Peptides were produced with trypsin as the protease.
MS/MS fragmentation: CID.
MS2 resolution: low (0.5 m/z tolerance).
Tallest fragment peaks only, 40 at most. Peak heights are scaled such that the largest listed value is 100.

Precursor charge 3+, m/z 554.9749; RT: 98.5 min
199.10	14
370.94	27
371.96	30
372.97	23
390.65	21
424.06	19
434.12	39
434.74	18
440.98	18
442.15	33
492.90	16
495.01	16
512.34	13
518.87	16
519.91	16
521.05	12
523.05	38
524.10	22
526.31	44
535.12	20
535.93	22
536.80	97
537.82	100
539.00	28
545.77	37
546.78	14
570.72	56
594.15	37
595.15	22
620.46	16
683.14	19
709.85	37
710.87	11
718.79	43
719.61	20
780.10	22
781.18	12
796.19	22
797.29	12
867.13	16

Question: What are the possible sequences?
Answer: LILDDLLSWAVNYK (99%)

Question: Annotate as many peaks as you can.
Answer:
| m/z | ion |
|---|---|
| 199.10 | a2 |
| 390.65 | y6++ |
| 424.06 | y3 |
| 434.12 | y7++ |
| 442.15 | b8++ |
| 523.05 | y4 |
| 526.31 | b9-H2O++ |
| 535.12 | b9++ |
| 570.72 | b10++ |
| 594.15 | y5 |
| 620.46 | b11++ |
| 683.14 | b6 |
| 718.79 | y12++ |
| 780.10 | y6 |
| 781.18 | y6 M+1 |
| 796.19 | b7 |
| 797.29 | b7 M+1 |
| 867.13 | y7 |

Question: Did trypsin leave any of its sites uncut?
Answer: Count: 0.

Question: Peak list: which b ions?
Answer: b6, b7, b8, b9, b10 and b11.